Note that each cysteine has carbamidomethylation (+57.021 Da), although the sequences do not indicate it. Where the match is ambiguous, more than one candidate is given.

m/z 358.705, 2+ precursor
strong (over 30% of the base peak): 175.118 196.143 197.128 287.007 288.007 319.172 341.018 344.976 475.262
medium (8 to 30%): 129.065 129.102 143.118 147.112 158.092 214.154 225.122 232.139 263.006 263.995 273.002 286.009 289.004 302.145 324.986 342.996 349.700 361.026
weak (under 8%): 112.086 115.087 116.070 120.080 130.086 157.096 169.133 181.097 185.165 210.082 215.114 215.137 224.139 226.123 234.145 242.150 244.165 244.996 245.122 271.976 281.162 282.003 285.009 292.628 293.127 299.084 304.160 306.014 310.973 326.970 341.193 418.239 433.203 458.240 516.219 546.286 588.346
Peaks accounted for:
y1 +R: 175.118
y2 +G: 232.139
y3 +S: 319.172
y4 +V: 418.239
y5 +G: 475.262
y6 +I: 588.346
b2 +QI: 242.150
y1-NH3: 158.092
y2-NH3: 215.114
y3-NH3: 302.145
b2-H2O: 224.139
b2-NH3: 225.122
b3-H2O: 281.162
a2: 214.154
p-H2O 2+: 349.700
R-NH3 immonium: 112.086
Putative IDs:
1. QIGVSGR - very strong, 99%
Modified residues: none | Molecular formula: C29H53N11O10 | Calculated monoisotopic mass: 715.3977 Da | Backbone bonds with an ion: 6 of 6 | Neutral mass: 715.395 Da

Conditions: The sample comes from Arabidopsis thaliana. Anti-FLAG immunoprecipitation; reduction with DTT, acrylamide alkylation, FASP trypsin digestion; nanoLC (EASY-nLC 1200, C18) coupled to Orbitrap Fusion Lumos, HCD data-dependent MS/MS; Proteome Discoverer/Mascot search with lysine ubiquitination. Recorded for this sample: treatment: anti-FLAG immunoprecipitation. Protease for the digest: trypsin. Spectra were recorded on Orbitrap Fusion Lumos using HCD fragmentation.